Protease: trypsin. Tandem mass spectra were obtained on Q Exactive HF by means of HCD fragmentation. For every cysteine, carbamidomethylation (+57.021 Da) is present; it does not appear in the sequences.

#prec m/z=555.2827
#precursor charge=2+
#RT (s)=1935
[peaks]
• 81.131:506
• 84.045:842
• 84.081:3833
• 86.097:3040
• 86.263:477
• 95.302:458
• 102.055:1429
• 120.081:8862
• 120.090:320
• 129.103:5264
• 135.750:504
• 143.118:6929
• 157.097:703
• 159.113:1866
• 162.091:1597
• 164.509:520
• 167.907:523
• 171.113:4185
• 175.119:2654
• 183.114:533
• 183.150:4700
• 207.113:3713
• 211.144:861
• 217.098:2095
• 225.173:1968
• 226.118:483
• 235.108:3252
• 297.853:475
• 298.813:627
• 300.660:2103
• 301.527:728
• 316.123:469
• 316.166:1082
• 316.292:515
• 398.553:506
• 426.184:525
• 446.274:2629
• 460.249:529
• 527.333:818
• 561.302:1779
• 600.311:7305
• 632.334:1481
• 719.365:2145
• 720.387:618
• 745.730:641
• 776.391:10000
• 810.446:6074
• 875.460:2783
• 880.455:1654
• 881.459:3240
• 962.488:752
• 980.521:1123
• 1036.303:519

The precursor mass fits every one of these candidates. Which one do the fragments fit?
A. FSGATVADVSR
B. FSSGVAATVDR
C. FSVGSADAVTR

FSVGSADAVTR, option C.

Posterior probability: 99%
Peaks accounted for: [(120.081, "F immonium"), (175.119, "y1"), (207.113, "a2"), (217.098, "b2-H2O"), (235.108, "b2"), (316.166, "b3-H2O"), (446.274, "y4"), (561.302, "y5"), (632.334, "y6"), (719.365, "y7"), (776.391, "y8"), (875.460, "y9"), (962.488, "y10")]